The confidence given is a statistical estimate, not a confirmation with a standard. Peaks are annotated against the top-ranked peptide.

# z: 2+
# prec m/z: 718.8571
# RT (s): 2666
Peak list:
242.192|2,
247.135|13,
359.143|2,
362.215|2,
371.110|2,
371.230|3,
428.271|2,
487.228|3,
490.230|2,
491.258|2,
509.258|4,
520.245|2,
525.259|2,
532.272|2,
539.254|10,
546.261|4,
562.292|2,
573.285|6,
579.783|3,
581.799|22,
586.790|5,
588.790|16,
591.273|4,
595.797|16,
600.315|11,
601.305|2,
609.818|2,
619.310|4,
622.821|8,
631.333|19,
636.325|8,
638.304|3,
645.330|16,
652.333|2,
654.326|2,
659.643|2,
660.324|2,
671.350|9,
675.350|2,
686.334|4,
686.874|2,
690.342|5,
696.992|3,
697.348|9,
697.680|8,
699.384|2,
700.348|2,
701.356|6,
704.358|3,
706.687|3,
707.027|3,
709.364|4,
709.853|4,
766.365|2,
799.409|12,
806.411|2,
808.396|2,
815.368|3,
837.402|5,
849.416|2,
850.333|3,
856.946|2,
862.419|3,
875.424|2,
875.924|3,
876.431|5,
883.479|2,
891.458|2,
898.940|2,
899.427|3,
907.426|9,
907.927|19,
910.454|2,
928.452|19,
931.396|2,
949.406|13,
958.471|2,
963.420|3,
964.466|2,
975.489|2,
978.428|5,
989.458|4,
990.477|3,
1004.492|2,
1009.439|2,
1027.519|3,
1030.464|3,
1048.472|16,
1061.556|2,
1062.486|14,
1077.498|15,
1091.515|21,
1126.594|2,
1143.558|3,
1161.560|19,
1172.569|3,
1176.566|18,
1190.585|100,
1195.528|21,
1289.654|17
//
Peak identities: 1190.585: b11 | 1195.528: y11 | 1091.515: b10 | 928.452: b9 | 1289.654: b12 | 595.797: b11(2+) | 645.330: b12(2+) | 799.409: b8 | 600.315: b5 | 671.350: b6 | 636.325: b12-H2O(2+) | 586.790: b11-H2O(2+) | 837.402: y8 | 709.853: precursor-H2O(2+) | 546.261: b10(2+) | 509.258: y4 | 638.304: y5 | 487.228: int(KWGD) | 1172.569: b11-H2O | 766.365: y7 | 654.326: b6-NH3 | 428.271: b3 | 1009.439: y10
Ranked matches: {"IKWGDAGAEYVVE": "very strong, 99%"}
Mods: none | Chemical formula: C66H97N15O21 | Calculated monoisotopic mass: 1435.6983 Da | Precursor error: +0.9 ppm | Matched intensity: 42% | Bond coverage: 9 of 12 | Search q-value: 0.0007 | Protein: Glyceraldehyde-3-phosphate dehydrogenase (GAPDH, P04406) | Residues: 85-97 | Protein's organism: Homo sapiens | Specificity: one end was not made by the enzyme

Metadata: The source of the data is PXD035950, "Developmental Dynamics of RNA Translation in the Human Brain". organism=Homo sapiens. enzyme=trypsin. Data were collected with CID fragmentation on LTQ Orbitrap Velos.